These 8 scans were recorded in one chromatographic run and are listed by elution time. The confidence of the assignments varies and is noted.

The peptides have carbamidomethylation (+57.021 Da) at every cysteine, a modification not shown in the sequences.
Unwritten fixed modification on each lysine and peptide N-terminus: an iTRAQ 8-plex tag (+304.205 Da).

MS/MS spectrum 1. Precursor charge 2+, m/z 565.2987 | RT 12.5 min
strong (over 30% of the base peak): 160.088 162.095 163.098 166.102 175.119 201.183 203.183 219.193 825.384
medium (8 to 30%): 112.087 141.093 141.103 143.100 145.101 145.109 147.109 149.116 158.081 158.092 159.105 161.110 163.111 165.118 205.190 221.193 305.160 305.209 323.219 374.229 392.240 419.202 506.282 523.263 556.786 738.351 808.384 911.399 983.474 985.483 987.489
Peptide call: SNTSNFR
Probability correct: 0.70
Runners-up: something else, 0.30
Measured neutral mass: 1128.583 Da
Labelled peaks: 112.087 imm(R-NH3) | 158.092 y1-NH3 | 175.119 y1 | 305.160 y2-NH3 | 305.209 cleaved tag | 392.240 b1 | 419.202 y3-NH3 | 506.282 b2 | 523.263 y4 | 556.786 parent-NH3++ | 738.351 y6

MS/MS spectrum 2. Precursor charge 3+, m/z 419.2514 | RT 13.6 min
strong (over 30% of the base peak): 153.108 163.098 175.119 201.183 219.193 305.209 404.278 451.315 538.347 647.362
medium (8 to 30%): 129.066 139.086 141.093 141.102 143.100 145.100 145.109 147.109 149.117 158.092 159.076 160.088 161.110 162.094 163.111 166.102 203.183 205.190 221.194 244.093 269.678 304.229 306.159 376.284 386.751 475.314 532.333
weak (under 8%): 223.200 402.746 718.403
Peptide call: VAGDASK
Probability correct: 0.90
Mods: only the fixed ones
Precursor error: -5.5 ppm
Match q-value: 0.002
Protein: Superoxide dismutase (sodB, B0JGF5)
Location: 60-66
Measured neutral mass: 1254.732 Da
Labelled peaks: 244.093 AGD internal | 269.678 y2++ | 305.209 cleaved tag | 376.284 a1 | 404.278 b1 | 451.315 y1 | 475.314 b2 | 532.333 b3 | 538.347 y2 | 647.362 b4 | 718.403 b5

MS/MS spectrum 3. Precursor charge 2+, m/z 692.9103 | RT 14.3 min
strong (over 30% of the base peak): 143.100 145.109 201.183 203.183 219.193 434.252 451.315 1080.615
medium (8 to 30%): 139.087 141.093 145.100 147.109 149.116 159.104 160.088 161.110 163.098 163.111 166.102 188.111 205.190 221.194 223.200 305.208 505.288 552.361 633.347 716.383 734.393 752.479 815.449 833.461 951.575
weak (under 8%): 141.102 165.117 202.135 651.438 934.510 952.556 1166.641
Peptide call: EAQTVTK
Probability correct: 0.95
Mods: only the fixed ones
Precursor error: -8.8 ppm
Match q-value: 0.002
Protein: Phosphoenolpyruvate carboxylase (ppc, B0JPY0)
Location: 233-239
Measured neutral mass: 1383.806 Da
Labelled peaks: 305.208 cleaved tag | 434.252 b1 | 451.315 y1 | 505.288 b2 | 552.361 y2 | 633.347 b3 | 716.383 b4-H2O | 734.393 b4 | 752.479 y4 | 815.449 b5-H2O | 833.461 b5 | 934.510 b6 | 951.575 y6

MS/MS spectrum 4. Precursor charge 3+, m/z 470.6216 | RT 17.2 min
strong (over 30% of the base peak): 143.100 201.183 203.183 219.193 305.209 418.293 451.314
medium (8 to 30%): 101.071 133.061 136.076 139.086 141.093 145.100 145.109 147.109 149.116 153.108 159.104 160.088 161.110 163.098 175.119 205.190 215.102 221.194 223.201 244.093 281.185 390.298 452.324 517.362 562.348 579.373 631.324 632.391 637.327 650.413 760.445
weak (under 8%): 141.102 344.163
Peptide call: IVDQAQK
Probability correct: 0.95
Mods: only the fixed ones
Precursor error: -4.9 ppm
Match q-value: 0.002
Protein: Allophycocyanin-B (apcD, B0JUJ7)
Location: 50-56
Measured neutral mass: 1408.843 Da
Labelled peaks: 101.071 imm(Q) | 305.209 cleaved tag | 390.298 a1 | 418.293 b1 | 451.314 y1 | 517.362 b2 | 562.348 y2-NH3 | 579.373 y2 | 632.391 b3 | 650.413 y3 | 760.445 b4

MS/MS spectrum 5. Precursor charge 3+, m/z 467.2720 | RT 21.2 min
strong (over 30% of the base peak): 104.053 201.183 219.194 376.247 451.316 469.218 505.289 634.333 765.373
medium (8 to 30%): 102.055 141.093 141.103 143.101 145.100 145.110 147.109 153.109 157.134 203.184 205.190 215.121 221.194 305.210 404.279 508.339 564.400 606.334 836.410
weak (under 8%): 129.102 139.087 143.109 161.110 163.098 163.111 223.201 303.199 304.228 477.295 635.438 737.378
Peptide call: AEEMAIK
Probability correct: 0.95
Mods: only the fixed ones
Precursor error: -4.3 ppm
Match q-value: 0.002
Protein: 30S ribosomal protein S1 (rps1, B0JTB0)
Location: 285-291
Measured neutral mass: 1398.794 Da
Labelled peaks: 102.055 imm(E) | 104.053 imm(M) | 305.210 cleaved tag | 376.247 b1 | 451.316 y1 | 477.295 a2 | 505.289 b2 | 564.400 y2 | 606.334 a3 | 634.333 b3 | 635.438 y3 | 737.378 a4 | 765.373 b4 | 836.410 b5

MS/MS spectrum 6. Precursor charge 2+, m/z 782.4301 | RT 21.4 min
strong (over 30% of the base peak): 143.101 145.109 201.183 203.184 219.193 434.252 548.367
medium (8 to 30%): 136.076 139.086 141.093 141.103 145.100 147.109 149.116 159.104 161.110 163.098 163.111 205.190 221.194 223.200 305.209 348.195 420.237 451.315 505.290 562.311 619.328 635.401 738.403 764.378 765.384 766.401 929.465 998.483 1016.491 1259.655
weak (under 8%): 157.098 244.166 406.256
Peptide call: EAGGFYSPK
Probability correct: 0.99
Mods: only the fixed ones
Precursor error: -6.2 ppm
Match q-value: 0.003
Protein: Penicillin-binding protein (MAE_13560, B0JTZ0)
Location: 419-427
Measured neutral mass: 1562.846 Da
Labelled peaks: 136.076 imm(Y) | 305.209 cleaved tag | 406.256 a1 | 434.252 b1 | 451.315 y1 | 505.290 b2 | 548.367 y2 | 562.311 b3 | 619.328 b4 | 635.401 y3 | 738.403 a5 | 766.401 b5 | 929.465 b6 | 998.483 b7-H2O | 1016.491 b7

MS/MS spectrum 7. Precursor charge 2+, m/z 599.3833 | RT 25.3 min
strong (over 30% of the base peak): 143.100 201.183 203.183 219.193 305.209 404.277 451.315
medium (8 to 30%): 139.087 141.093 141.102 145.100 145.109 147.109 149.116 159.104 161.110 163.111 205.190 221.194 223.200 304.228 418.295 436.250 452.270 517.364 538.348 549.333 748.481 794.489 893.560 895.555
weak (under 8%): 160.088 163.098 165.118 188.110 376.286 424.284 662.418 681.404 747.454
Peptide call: unidentified
Measured neutral mass: 1196.752 Da

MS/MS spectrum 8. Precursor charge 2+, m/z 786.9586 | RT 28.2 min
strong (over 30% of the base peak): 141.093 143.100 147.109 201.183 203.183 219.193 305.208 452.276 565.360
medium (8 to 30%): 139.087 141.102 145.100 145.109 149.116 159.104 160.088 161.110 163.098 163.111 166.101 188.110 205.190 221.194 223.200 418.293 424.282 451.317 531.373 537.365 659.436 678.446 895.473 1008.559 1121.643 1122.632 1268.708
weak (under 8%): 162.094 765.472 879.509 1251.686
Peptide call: FLLSNENK
Probability correct: 0.95
Mods: only the fixed ones
Precursor error: -6.7 ppm
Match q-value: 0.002
Protein: Cytochrome P450 (MAE_48830, B0JVW2)
Location: 63-70
Measured neutral mass: 1571.903 Da
Labelled peaks: 305.208 cleaved tag | 424.282 a1 | 451.317 y1 | 452.276 b1 | 537.365 a2 | 565.360 b2 | 678.446 b3 | 765.472 b4 | 879.509 b5 | 895.473 y5 | 1008.559 b6 | 1121.643 y7

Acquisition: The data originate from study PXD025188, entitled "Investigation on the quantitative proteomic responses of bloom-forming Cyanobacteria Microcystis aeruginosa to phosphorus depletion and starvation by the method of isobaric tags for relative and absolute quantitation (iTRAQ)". Source species: Microcystis aeruginosa. Sample details: strain: FACHB-905; material: cells; medium: BG-11 with varied phosphorus; time: 7 days; mixed conditions: phosphorus 5.4 mg/L (2 replicates), 0.054 mg/L (3 replicates), 0 mg/L (3 replicates); fraction: SCX fraction 8. Digest: trypsin. Spectra were acquired by HCD fragmentation; the instrument was Q Exactive HF.